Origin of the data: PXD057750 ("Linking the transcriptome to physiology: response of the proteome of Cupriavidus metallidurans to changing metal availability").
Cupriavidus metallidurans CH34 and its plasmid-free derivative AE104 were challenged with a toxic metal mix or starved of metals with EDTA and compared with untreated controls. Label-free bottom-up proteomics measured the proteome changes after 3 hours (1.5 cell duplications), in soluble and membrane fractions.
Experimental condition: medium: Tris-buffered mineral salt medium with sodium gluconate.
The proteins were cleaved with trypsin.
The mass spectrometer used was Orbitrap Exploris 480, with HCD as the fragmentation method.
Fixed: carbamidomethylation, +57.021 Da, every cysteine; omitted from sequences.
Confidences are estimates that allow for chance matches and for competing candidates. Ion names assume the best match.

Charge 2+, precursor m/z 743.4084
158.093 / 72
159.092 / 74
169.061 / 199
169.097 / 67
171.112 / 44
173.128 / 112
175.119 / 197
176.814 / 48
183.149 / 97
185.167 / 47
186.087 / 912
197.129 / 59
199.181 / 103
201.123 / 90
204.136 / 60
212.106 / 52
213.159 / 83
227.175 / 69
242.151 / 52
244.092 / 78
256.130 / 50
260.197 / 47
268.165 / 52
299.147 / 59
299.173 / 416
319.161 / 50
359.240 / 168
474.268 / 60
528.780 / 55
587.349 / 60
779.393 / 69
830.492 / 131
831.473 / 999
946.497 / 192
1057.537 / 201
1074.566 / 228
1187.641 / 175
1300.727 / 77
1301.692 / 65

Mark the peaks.
y1 +R: 175.119
y3 +AL: 359.240
y4 +N(deam): 474.268
y5 +L: 587.349
y7 +PF: 831.473
y8 +D: 946.497
y9 +Q: 1074.566
y10 +L: 1187.641
y11 +L: 1300.727
b2 +GQ: 186.087
b3 +L: 299.173
y9-NH3: 1057.537
y9-H2O++: 528.780
b2-NH3: 169.061
a2: 158.093
int LL-CO: 199.181
int LL: 227.175
int QL: 242.151
int QD: 244.092

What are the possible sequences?
GQLLQDPFLN(deam)ALR
How sure: 99%

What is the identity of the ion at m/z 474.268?
m/z 474.268 is due to y4, that is, the last 4 residues (NALR), charge 1+.

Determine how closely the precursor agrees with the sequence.
Using the theoretical m/z of 743.4066, one obtains an error of +2.4 ppm.

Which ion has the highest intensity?
m/z 831.473 is y7: the last 7 residues (PFLNALR), charge 1+.

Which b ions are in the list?
b2 and b3.